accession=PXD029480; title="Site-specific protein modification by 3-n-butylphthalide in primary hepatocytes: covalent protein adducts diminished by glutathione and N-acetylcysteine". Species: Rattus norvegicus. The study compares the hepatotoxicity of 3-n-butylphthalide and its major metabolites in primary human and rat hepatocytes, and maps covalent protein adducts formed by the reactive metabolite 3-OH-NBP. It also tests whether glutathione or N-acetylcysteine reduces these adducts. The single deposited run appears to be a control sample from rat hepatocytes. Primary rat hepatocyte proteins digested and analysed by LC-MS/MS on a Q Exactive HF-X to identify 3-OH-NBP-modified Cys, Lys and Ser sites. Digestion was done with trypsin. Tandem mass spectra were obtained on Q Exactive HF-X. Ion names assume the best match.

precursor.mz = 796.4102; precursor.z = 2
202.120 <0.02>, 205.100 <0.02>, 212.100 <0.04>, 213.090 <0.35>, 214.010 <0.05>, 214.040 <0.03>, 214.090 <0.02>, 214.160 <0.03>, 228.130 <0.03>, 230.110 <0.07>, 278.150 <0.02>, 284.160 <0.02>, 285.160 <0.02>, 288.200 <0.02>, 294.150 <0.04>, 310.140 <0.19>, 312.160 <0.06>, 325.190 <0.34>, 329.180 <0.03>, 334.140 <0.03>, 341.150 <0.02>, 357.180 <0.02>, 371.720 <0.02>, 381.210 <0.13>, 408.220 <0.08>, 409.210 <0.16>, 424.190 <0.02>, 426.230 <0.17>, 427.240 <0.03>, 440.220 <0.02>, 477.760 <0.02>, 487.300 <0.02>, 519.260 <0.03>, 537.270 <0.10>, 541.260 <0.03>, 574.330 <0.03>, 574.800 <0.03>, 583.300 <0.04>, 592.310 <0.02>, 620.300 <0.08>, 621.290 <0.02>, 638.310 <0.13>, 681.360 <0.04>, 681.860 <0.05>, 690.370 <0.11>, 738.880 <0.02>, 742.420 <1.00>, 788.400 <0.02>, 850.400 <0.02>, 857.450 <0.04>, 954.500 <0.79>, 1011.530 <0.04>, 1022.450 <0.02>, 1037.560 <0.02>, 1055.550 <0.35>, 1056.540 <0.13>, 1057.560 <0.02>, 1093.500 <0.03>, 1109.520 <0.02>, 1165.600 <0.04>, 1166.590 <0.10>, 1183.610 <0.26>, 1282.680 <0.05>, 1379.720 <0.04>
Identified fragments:
* 288.200 = y2 +LR
* 487.300 = y4 +AQ
* 574.330 = y5 +S
* 742.420 = y7 +PA
* 371.720 = y7^2
* 857.450 = y8 +D
* 954.500 = y9 +P
* 477.760 = y9^2
* 1055.550 = y10 +T
* 1183.610 = y11 +Q
* 592.310 = y11^2
* 1282.680 = y12 +V
* 1379.720 = y13 +P
* 690.370 = y13^2
* 213.090 = b2 +PD
* 310.140 = b3 +P
* 409.210 = b4 +V
* 537.270 = b5 +Q
* 638.310 = b6 +T
* 850.400 = b8 +PD
* 1165.600 = y11-H2O
* 1166.590 = y11-NH3
* 583.300 = y11-H2O^2
* 681.360 = y13-H2O^2
* 681.860 = y13-NH3^2
* 738.880 = y14-H2O^2
* 519.260 = b5-H2O
* 620.300 = b6-H2O
* 621.290 = b6-NH3
* 325.190 = internal PVQ
* 329.180 = internal VQT
Interpretation: PDPVQTPDPASAQLR
Estimated probability: 0.99
PTMs: none
Molecular formula: C68H110N20O24
Monoisotopic mass: 1590.8002 Da
Mass error: +3.6 ppm
Explained intensity: 77%
Cleavages seen: 10 of 14
Specificity: one end was not made by the enzyme